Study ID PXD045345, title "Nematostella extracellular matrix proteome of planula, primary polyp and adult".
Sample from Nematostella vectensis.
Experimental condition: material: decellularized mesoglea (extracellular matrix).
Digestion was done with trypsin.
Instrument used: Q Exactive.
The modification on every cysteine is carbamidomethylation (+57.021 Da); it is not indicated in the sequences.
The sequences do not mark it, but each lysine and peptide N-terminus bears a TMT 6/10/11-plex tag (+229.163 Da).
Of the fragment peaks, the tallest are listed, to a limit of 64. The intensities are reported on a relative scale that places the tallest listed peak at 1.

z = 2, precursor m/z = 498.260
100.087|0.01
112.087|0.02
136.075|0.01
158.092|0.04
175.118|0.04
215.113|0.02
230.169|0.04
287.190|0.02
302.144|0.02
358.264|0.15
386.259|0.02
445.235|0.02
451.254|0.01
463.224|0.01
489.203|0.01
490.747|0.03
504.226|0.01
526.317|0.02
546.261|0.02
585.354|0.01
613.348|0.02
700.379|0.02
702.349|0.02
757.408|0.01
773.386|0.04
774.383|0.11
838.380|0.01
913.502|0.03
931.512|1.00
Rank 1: GVM[+15.9949]GSSGR (confidence 80%)
Neutral mass: 994.505 Da
Assigned peaks:
100.087|0.01 <unknown>
112.087|0.02 <imm. R-17>
136.075|0.01 <unknown>
158.092|0.04 <y1-17>
175.118|0.04 <y1>
215.113|0.02 <y2-17>
230.169|0.04 <whole tag>
287.190|0.02 <b1>
302.144|0.02 <y3-17>
358.264|0.15 <a2>
386.259|0.02 <b2>
445.235|0.02 <unknown>
451.254|0.01 <unknown>
463.224|0.01 <y5>
489.203|0.01 <unknown>
490.747|0.03 <unknown>
504.226|0.01 <unknown>
526.317|0.02 <b4-64>
546.261|0.02 <y6-64>
585.354|0.01 <unknown>
613.348|0.02 <b5-64>
700.379|0.02 <b6-64>
702.349|0.02 <unknown>
757.408|0.01 <b7-64>
773.386|0.04 <unknown>
774.383|0.11 <unknown>
838.380|0.01 <unknown>
913.502|0.03 <unknown>
931.512|1.00 <unknown>